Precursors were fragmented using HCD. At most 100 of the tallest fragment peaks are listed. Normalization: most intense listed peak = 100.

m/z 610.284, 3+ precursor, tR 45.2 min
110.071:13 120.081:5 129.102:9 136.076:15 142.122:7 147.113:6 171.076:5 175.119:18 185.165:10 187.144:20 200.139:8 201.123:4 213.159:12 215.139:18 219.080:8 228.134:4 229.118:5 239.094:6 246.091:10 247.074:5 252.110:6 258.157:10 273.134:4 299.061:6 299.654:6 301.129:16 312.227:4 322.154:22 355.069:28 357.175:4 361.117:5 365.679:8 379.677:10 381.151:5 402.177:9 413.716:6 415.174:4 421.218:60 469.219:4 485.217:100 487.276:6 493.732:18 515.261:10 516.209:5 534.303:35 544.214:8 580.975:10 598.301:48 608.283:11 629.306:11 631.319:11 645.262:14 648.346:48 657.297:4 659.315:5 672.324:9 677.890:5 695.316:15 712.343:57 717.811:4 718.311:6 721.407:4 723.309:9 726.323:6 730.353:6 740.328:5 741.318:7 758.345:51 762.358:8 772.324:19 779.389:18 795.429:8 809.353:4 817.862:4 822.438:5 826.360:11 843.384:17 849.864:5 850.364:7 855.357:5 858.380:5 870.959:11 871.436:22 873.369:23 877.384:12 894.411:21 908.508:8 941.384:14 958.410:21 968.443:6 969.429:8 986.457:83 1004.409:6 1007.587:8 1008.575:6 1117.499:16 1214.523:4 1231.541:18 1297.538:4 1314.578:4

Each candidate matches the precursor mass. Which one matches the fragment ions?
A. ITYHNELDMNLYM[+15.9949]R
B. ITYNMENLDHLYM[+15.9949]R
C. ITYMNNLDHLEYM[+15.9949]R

It's A: ITYHNELDMNLYM[+15.9949]R. Matched b and y ions per candidate: 21 for A, 9 for B and 7 for C.

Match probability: 99%
Explained peaks:
  175.119 y1
  322.154 y2
  485.217 y3
  598.301 y4
  299.654 y4^2
  712.343 y5
  843.384 y6
  958.410 y7
  1314.578 y10
  726.323 y11^2
  858.380 y13^2
  215.139 b2
  515.261 b4
  629.306 b5
  758.345 b6
  379.677 b6^2
  871.436 b7
  986.457 b8
  493.732 b8^2
  1117.499 b9
  1231.541 b10
  258.157 y2-CH4SO
  421.218 y3-CH4SO
  534.303 y4-CH4SO
  648.346 y5-CH4SO
  695.316 y5-NH3
  779.389 y6-CH4SO
  826.360 y6-NH3
  894.411 y7-CH4SO
  941.384 y7-NH3
  717.811 y11-NH3^2
  849.864 y13-NH3^2
  741.318 b6-NH3
  968.443 b8-H2O
  969.429 b8-NH3
  1214.523 b10-NH3
  187.144 a2
  730.353 a6
  200.139 internal NL-CO
  201.123 internal LD-CO
  219.080 internal DM-CO
  228.134 internal NL
  229.118 internal LD
  246.091 internal MN
  247.074 internal DM
  252.110 internal HN
  273.134 internal YH-CO
  301.129 internal YH
  357.175 internal NEL
  361.117 internal DMN
  381.151 internal HNE
  402.177 internal TYH
  415.174 internal YHN
  544.214 internal YHNE
  110.071 immonium H
  136.076 immonium Y
  718.311 y11-NH3^2 M+1
  850.364 y13-NH3^2 M+1